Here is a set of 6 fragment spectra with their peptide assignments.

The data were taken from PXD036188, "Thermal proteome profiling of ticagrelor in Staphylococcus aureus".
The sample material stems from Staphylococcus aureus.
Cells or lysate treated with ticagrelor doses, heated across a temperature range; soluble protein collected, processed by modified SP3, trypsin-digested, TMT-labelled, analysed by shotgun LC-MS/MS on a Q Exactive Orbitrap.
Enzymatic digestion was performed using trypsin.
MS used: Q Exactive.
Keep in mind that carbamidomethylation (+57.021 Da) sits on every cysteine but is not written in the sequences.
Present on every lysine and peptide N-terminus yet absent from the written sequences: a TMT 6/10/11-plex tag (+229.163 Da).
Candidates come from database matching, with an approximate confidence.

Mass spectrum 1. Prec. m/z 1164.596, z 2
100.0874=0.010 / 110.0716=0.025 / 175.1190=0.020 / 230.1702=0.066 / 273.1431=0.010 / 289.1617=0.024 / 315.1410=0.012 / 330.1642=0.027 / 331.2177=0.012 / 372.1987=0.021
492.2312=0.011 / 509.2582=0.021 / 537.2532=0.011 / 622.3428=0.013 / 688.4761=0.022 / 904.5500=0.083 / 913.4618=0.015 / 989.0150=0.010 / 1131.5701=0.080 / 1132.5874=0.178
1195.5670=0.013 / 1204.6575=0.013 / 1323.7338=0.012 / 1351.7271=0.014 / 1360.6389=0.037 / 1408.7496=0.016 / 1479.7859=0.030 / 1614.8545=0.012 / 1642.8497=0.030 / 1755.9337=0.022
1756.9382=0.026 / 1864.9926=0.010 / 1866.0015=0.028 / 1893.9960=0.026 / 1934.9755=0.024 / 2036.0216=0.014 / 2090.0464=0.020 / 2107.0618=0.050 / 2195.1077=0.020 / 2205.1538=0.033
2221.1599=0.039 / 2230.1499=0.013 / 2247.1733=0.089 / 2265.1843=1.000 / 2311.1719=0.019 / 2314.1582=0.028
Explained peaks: 175.1190 is y1 +R; 289.1617 is y3 +GG; 1195.5670 is y11; 331.2177 is b1 +T; 688.4761 is b2 +K; 904.5500 is b4 +TD; 1204.6575 is b7 +NDA; 1351.7271 is b8 +F; 1408.7496 is b9 +G; 1479.7859 is b10 +A; 1642.8497 is b11 +Y; 1755.9337 is b12 +L; 372.1987 is y4-CH4SO; 509.2582 is y5-CH4SO; 622.3428 is y6-CH4SO; 913.4618 is y9-CH4SO; 1131.5701 is y11-CH4SO; 1360.6389 is y13-CH4SO; 1323.7338 is a8; 1614.8545 is a11; 1132.5874 is prec-CH4SO++; 110.0716 is imm H; 230.1702 is cleaved tag; 1756.9382 is b12 isotope
Best candidate: TKTDNDAFGAYLHM(ox)GGR
Match probability: 90%
Competing matches: none
Mods: oxidation on M14; Elemental formula: C95[13C]8H160N26[15N]2O31S; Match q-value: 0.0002; Measured neutral mass: 2327.177 Da

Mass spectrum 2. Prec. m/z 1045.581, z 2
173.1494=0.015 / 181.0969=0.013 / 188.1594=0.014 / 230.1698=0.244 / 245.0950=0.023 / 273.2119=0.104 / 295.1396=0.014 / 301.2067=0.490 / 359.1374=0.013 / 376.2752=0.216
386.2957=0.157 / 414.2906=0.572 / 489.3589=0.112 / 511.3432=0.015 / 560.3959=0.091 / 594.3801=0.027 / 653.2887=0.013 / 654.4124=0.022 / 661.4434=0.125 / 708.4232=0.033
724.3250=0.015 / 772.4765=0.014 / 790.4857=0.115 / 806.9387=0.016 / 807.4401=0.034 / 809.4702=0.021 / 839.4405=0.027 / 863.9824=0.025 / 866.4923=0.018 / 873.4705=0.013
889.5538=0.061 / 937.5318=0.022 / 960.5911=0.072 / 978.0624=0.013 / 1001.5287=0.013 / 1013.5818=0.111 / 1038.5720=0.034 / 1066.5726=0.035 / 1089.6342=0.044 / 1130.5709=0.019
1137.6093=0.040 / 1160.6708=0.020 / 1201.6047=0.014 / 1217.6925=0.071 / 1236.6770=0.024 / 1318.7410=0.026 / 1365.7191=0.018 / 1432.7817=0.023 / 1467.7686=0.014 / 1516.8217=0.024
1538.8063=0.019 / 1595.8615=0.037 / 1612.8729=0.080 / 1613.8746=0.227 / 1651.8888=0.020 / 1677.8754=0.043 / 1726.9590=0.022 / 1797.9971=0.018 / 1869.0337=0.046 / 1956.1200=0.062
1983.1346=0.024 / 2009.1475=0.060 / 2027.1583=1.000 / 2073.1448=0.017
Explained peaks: 376.2752 is y1 +K; 489.3589 is y2 +L; 560.3959 is y3 +A; 661.4434 is y4 +T; 790.4857 is y5 +E; 889.5538 is y6 +V; 960.5911 is y7 +A; 1089.6342 is y8 +E; 1160.6708 is y9 +A; 1217.6925 is y10 +G; 1318.7410 is y11 +T; 1432.7817 is y12 +N; 301.2067 is b1 +A; 414.2906 is b2 +L; 511.3432 is b3 +P; 873.4705 is b6 +M(ox)NT; 1001.5287 is b8 +GA; 1130.5709 is b9 +E; 1201.6047 is b10 +A; 772.4765 is y5-H2O; 1612.8729 is y14-CH4SO; 594.3801 is b4-CH4SO; 708.4232 is b5-CH4SO; 809.4702 is b6-CH4SO; 866.4923 is b7-CH4SO; 937.5318 is b8-CH4SO; 1066.5726 is b9-CH4SO; 1137.6093 is b10-CH4SO; 1236.6770 is b11-CH4SO; 1365.7191 is b12-CH4SO; 273.2119 is a1; 386.2957 is a2; 1013.5818 is prec-CH4SO++; 245.0950 is internal PM(ox); 359.1374 is internal PM(ox)N; 230.1698 is cleaved tag
Best candidate: ALPM(ox)NTGAEAVETALK
Match probability: 99%
Competing matches: none
Mods: oxidation on M4; Elemental formula: C85[13C]8H158N20[15N]2O29S; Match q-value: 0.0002; Measured neutral mass: 2089.147 Da

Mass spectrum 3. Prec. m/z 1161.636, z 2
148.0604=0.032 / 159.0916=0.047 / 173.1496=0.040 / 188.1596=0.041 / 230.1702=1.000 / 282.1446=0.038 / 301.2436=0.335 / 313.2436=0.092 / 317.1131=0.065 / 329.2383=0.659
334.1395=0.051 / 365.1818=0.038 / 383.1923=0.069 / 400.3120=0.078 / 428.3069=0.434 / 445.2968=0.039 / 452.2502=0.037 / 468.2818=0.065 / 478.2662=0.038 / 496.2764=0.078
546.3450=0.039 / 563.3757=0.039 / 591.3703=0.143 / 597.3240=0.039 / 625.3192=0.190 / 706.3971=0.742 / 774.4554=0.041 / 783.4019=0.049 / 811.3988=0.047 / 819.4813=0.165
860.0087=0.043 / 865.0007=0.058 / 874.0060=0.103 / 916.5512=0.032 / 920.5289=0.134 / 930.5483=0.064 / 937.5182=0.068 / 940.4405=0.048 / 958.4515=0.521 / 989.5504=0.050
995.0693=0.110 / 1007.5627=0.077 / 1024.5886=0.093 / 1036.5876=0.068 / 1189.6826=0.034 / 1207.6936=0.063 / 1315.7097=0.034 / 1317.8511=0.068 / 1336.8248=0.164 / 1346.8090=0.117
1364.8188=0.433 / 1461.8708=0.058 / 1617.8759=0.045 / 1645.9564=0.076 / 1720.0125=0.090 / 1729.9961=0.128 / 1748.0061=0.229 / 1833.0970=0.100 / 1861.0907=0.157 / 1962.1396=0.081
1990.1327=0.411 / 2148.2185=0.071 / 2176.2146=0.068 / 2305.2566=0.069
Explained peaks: 148.0604 is y1 +E; 334.1395 is y2 +W; 958.4515 is y8; 1315.7097 is y9 +K; 329.2383 is b1 +V; 428.3069 is b2 +V; 591.3703 is b3 +Y; 706.3971 is b4 +D; 819.4813 is b5 +I; 920.5289 is b6 +T; 1007.5627 is b7 +S; 1364.8188 is b8 +K; 1461.8708 is b9 +P; 1645.9564 is b11 +PS; 874.0060 is b12++ +T; 930.5483 is b13++ +I; 995.0693 is b14++ +E; 940.4405 is y8-H2O; 989.5504 is b7-H2O; 1346.8090 is b8-H2O; 865.0007 is b12-H2O++; 301.2436 is a1; 400.3120 is a2; 563.3757 is a3; 1336.8248 is a8; 282.1446 is internal PPS; 383.1923 is internal PPST; 445.2968 is internal SK; 496.2764 is internal PPSTI; 546.3450 is internal TSK; 625.3192 is internal PPSTIE; 159.0916 is imm W; 230.1702 is cleaved tag
Best candidate: VVYDITSKPPSTIEWE
Match probability: 99%
Competing matches: none
Mods: only the fixed ones; Elemental formula: C102[13C]8H170N20[15N]2O32; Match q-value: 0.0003; Measured neutral mass: 2321.257 Da

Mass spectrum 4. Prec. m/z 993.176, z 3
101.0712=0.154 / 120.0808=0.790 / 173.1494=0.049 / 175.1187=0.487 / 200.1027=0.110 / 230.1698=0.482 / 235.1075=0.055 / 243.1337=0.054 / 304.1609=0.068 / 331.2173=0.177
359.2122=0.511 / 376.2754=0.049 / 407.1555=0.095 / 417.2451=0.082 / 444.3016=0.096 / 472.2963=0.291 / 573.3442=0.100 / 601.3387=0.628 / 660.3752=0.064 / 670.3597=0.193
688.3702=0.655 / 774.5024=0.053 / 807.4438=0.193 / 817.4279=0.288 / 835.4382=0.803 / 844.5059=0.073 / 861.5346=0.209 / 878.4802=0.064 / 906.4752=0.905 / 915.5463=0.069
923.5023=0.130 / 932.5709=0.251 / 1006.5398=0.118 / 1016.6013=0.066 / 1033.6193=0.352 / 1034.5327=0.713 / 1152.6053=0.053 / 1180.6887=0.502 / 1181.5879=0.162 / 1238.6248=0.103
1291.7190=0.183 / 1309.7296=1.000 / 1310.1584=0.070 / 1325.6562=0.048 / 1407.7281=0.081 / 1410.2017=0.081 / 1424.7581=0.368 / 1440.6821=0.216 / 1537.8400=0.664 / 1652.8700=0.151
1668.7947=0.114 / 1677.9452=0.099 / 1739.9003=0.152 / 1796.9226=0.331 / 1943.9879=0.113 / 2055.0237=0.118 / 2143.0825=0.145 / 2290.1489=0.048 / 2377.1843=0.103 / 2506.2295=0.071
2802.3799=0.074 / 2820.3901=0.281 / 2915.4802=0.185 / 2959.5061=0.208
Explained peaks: 175.1187 is y1 +R; 304.1609 is y2 +E; 417.2451 is y3 +L; 774.5024 is y4 +K; 861.5346 is y5 +S; 932.5709 is y6 +A; 1033.6193 is y7 +T; 1180.6887 is y8 +F; 1309.7296 is y9 +E; 1424.7581 is y10 +D; 1537.8400 is y11 +L; 1652.8700 is y12 +D; 1739.9003 is y13 +S; 1796.9226 is y14 +G; 1943.9879 is y15 +F; 2143.0825 is y17 +AQ; 2290.1489 is y18 +F; 2377.1843 is y19 +S; 2506.2295 is y20 +E; 1310.1584 is y21++ +L; 359.2122 is b1 +E; 472.2963 is b2 +L; 601.3387 is b3 +E; 688.3702 is b4 +S; 835.4382 is b5 +F; 906.4752 is b6 +A; 1034.5327 is b7 +Q; 1238.6248 is b9 +FG; 1325.6562 is b10 +S; 1440.6821 is b11 +D; 1668.7947 is b13 +LD; 844.5059 is y5-NH3; 915.5463 is y6-NH3; 1016.6013 is y7-NH3; 1291.7190 is y9-H2O; 1407.7281 is y10-NH3; 2055.0237 is y16-NH3; 670.3597 is b4-H2O; 817.4279 is b5-H2O; 331.2173 is a1; 444.3016 is a2; 573.3442 is a3; 660.3752 is a4; 807.4438 is a5; 878.4802 is a6; 1006.5398 is a7; 200.1027 is internal AQ; 235.1075 is internal SF; 243.1337 is internal LE; 407.1555 is internal FGSD; 101.0712 is imm Q; 120.0808 is imm F; 230.1698 is cleaved tag
Best candidate: ELESFAQFGSDLDEFTASKLER
Match probability: 99%
Competing matches: none
Mods: only the fixed ones; Elemental formula: C127[13C]8H207N29[15N]2O44; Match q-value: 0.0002; Measured neutral mass: 2976.506 Da

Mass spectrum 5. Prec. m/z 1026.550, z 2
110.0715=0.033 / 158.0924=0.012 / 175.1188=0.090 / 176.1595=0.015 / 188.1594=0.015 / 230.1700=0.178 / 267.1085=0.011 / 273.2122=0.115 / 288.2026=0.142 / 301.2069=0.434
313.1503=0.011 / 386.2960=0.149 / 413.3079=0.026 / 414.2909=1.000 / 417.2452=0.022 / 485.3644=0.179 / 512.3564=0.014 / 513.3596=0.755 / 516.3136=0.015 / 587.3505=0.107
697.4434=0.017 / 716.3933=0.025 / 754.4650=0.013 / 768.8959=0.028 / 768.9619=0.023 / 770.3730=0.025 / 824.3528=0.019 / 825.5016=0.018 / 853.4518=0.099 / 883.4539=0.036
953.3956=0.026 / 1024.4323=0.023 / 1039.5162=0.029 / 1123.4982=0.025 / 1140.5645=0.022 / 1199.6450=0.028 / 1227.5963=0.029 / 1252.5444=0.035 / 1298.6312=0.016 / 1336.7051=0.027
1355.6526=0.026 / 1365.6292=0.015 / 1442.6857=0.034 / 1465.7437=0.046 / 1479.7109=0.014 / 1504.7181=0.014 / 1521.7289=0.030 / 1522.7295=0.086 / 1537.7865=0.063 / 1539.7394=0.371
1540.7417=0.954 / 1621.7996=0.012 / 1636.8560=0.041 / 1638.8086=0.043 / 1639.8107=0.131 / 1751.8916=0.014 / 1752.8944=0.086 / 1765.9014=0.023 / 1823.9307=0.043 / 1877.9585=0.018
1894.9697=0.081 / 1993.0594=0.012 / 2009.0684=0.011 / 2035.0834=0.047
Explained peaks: 175.1188 is y1 +R; 288.2026 is y2 +L; 417.2452 is y3 +E; 516.3136 is y4 +V; 587.3505 is y5 +A; 716.3933 is y6 +E; 853.4518 is y7 +H; 1039.5162 is y9 +GE; 1140.5645 is y10 +T; 1227.5963 is y11 +S; 1298.6312 is y12 +A; 1355.6526 is y13 +G; 1442.6857 is y14 +S; 1539.7394 is y15 +P; 770.3730 is y15++; 1638.8086 is y16 +V; 1751.8916 is y17 +L; 301.2069 is b1 +A; 414.2909 is b2 +L; 513.3596 is b3 +V; 697.4434 is b5 +PS; 754.4650 is b6 +G; 825.5016 is b7 +A; 1199.6450 is b11; 1336.7051 is b12 +H; 1465.7437 is b13 +E; 768.8959 is b14++ +A; 158.0924 is y1-NH3; 1521.7289 is y15-H2O; 273.2122 is a1; 386.2960 is a2; 485.3644 is a3; 267.1085 is internal EH; 313.1503 is internal PSGA; 110.0715 is imm H; 230.1700 is cleaved tag
Best candidate: ALVPSGASTGEHEAVELR
Match probability: 99%
Competing matches: none
Mods: only the fixed ones; Elemental formula: C85[13C]4H147N24[15N]O30; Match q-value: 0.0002; Measured neutral mass: 2051.085 Da

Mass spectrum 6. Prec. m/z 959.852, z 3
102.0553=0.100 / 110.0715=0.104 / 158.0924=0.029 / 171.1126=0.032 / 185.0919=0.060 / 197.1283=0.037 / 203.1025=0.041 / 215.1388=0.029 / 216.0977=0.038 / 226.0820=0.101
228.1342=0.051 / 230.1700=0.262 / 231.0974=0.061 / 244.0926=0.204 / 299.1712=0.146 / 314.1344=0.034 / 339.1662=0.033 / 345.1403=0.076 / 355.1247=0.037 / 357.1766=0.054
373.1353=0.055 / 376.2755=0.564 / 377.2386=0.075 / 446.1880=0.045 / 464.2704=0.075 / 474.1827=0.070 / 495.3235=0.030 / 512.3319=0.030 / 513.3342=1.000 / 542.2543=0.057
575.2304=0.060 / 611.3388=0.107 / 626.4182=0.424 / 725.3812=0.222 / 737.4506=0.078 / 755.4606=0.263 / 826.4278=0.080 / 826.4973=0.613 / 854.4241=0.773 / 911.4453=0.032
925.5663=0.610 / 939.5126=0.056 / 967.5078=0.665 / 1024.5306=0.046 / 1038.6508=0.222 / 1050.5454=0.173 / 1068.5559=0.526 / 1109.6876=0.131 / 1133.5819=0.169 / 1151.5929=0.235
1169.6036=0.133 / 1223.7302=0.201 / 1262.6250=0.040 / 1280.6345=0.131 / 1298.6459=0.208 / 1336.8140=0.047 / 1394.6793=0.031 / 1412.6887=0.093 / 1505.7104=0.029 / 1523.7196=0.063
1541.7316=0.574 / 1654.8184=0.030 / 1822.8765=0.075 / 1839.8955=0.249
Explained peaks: 376.2755 is y1 +K; 513.3342 is y2 +H; 626.4182 is y3 +I; 755.4606 is y4 +E; 826.4973 is y5 +A; 925.5663 is y6 +V; 1038.6508 is y7 +I; 1109.6876 is y8 +A; 1223.7302 is y9 +N; 1336.8140 is y10 +I; 377.2386 is b1 +F; 464.2704 is b2 +S; 611.3388 is b3 +F; 725.3812 is b4 +N; 854.4241 is b5 +E; 967.5078 is b6 +L; 1068.5559 is b7 +T; 1169.6036 is b8 +T; 1298.6459 is b9 +E; 1412.6887 is b10 +N; 1541.7316 is b11 +E; 1654.8184 is b12 +I; 1839.8955 is b14 +NA; 495.3235 is y2-H2O; 737.4506 is y4-H2O; 1050.5454 is b7-H2O; 1151.5929 is b8-H2O; 1280.6345 is b9-H2O; 1394.6793 is b10-H2O; 1523.7196 is b11-H2O; 1822.8765 is b14-NH3; 826.4278 is a5; 939.5126 is a6; 171.1126 is internal VA; 185.0919 is internal TT-H2O; 197.1283 is internal LT-H2O; 203.1025 is internal TT; 215.1388 is internal LT; 216.0977 is internal NE-CO; 226.0820 is internal NE-H2O; 228.1342 is internal IN; 231.0974 is internal TE; 244.0926 is internal NE; 299.1712 is internal INA; 339.1662 is internal NEL-H2O; 345.1403 is internal TEN; 355.1247 is internal ENE-H2O; 357.1766 is internal NEL; 373.1353 is internal ENE; 446.1880 is internal TTEN; 474.1827 is internal TENE; 102.0553 is imm E; 110.0715 is imm H; 230.1700 is cleaved tag
Best candidate: FSFNELTTENEINAIVAEIHK
Match probability: 99%
Competing matches: none
Mods: only the fixed ones; Elemental formula: C124[13C]8H207N29[15N]2O40; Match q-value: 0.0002; Measured neutral mass: 2876.534 Da